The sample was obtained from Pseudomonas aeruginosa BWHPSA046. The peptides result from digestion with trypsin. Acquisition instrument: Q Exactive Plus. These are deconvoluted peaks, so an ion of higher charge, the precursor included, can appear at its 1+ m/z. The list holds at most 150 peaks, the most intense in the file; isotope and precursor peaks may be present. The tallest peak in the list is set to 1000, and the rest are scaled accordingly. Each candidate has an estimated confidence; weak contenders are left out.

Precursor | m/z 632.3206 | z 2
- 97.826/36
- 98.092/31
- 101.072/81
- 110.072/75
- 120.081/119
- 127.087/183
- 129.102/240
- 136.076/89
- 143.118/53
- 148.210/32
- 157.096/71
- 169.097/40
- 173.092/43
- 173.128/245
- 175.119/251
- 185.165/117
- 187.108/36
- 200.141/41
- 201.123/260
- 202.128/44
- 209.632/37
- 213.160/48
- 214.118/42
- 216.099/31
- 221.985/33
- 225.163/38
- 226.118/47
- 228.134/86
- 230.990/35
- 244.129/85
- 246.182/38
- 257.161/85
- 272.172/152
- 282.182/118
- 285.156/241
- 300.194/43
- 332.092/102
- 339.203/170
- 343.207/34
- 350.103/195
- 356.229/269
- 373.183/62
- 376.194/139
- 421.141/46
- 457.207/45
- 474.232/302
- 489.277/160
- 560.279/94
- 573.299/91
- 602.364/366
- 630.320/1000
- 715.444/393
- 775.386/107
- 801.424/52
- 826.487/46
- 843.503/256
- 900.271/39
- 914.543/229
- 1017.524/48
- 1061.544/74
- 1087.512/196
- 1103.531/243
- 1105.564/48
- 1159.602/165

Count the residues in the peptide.
The peptide has 11 residues.

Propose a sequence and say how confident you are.
DSM[Oxidation]AQILINSR (confidence 99%)

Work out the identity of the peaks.
175.119 = y1, 376.194 = y3, 489.277 = y4, 602.364 = y5, 715.444 = y6, 843.503 = y7, 914.543 = y8, 350.103 = b3, 421.141 = b4, 826.487 = y7-NH3, 332.092 = b3-H2O, 101.072 = Q immonium

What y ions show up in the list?
y1, y3, y4, y5, y6, y7 and y8.

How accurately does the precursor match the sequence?
Calc. m/z 632.3217, error -1.8 ppm.

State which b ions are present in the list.
b3 and b4.